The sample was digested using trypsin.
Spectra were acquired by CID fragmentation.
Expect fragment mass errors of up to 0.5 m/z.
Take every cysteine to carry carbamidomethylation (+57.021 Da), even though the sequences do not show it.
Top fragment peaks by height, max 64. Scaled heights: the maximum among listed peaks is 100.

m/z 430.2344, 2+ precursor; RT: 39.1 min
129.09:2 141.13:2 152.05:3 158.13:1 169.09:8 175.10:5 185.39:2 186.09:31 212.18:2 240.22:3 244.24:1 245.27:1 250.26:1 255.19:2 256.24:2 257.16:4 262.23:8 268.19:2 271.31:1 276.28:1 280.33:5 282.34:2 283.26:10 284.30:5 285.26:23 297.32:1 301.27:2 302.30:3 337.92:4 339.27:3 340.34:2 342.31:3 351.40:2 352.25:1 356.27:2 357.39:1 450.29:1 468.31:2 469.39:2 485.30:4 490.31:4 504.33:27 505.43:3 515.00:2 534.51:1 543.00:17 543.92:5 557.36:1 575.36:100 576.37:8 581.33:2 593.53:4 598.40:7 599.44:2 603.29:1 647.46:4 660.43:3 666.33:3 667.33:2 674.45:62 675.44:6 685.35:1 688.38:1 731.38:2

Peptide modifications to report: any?
No, there is none to report.

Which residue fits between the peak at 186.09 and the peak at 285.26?
A residue mass of 99.07, that of valine (V), matches the observed gap of 99.17.

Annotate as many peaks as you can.
575.36 (y5); 674.45 (y6); 186.09 (b2); 504.33 (y4); 285.26 (b3); 262.23 (y2); 169.09 (b2-NH3); 576.37 (y5 M+1); 598.40 (b6); 675.44 (y6 M+1); 175.10 (y1); 337.92 (y6 2+); 485.30 (b5); 257.16 (a3); 339.27 (b4-NH3); 505.43 (y4 M+1); 268.19 (b3-NH3); 468.31 (b5-NH3); 599.44 (b6 M+1)

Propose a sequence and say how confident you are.
GQVAELSR (secure)

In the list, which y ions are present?
y1, y2, y4, y5 and y6.

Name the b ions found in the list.
b2, b3, b5 and b6.

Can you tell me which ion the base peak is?
The identity of the m/z 575.36 peak is y5: the last 5 residues (AELSR), charge 1+.